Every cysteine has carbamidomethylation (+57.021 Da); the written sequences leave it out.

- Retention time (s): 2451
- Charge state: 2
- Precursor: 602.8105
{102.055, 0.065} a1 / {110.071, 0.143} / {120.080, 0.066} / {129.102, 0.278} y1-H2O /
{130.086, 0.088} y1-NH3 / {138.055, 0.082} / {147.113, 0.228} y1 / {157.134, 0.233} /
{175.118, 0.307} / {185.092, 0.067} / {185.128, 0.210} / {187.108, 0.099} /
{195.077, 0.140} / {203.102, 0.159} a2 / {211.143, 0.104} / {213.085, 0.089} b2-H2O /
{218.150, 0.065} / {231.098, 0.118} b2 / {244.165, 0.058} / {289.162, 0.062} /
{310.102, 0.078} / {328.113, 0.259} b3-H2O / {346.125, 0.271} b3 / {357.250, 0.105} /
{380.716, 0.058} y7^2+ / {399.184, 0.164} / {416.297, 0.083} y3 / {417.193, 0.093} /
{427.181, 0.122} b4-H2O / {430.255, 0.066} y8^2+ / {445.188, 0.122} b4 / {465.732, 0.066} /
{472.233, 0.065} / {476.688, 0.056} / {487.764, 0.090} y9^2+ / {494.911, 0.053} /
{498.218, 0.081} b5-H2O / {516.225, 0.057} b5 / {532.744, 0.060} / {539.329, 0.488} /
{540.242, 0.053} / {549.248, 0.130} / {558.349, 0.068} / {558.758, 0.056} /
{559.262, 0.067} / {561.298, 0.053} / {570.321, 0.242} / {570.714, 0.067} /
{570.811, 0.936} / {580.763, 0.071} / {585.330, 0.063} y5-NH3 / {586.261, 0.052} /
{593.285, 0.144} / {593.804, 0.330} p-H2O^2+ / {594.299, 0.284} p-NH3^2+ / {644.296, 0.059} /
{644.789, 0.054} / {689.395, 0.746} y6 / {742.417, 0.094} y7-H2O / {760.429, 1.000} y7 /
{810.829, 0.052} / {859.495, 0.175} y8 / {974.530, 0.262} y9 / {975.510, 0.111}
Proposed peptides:
#1 ETDVASADRLK 0.99
Theoretical neutral mass: 1203.6095 Da | Explained intensity: 51% | Neutral mass: 1203.606 Da | Order not fixed by the main ion series: E1-T2, S6-D8, R9-L10

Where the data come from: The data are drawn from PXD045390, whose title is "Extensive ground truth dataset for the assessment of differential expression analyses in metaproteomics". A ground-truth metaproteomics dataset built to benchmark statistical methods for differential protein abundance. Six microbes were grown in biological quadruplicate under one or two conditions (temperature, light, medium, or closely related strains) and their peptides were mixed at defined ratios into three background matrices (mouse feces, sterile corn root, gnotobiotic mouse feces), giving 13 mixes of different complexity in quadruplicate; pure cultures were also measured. Proteolytic enzyme: trypsin. Fragment spectra were generated by HCD and measured on Orbitrap Exploris 480.